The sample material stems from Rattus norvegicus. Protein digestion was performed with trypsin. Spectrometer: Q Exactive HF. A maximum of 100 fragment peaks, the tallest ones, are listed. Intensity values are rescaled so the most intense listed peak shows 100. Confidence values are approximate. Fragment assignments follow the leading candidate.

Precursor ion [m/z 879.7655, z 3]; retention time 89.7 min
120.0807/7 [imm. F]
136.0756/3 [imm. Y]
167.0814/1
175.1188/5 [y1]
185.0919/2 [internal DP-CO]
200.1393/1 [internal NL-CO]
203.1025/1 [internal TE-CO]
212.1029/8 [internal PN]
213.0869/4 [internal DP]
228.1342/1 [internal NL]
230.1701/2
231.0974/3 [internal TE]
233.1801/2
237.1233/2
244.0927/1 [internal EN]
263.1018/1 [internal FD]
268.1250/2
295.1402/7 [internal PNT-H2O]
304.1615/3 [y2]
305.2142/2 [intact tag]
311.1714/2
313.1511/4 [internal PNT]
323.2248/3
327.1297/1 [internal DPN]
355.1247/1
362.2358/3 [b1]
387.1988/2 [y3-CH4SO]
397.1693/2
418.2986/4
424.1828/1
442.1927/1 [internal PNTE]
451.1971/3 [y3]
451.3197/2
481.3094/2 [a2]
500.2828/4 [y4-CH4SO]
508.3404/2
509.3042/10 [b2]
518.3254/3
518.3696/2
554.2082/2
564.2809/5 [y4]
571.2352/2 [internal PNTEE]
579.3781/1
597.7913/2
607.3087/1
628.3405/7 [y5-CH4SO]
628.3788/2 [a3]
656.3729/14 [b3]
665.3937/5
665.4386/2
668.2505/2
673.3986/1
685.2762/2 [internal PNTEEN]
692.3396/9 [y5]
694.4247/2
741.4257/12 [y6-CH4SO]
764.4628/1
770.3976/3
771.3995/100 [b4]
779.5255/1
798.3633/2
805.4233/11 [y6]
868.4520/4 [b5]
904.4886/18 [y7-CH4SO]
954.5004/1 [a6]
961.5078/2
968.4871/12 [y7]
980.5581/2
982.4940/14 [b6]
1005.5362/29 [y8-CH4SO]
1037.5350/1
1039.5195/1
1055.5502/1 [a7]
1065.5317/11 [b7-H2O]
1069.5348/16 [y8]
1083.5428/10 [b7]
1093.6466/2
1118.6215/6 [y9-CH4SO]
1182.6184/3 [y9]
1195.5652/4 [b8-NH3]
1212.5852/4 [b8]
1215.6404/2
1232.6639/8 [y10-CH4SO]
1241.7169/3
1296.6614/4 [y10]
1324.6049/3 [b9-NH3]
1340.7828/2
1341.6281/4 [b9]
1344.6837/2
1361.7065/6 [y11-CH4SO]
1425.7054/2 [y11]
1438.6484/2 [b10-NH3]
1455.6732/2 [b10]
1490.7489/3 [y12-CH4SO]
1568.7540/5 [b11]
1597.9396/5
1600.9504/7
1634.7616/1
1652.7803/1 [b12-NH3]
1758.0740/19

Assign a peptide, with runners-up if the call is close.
{"[+304.2071]-GFFDPNTEENLTYLQLM[+15.9949]ER": 0.99}

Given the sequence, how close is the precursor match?
theoretical_mz=879.7657; error=-0.2 ppm.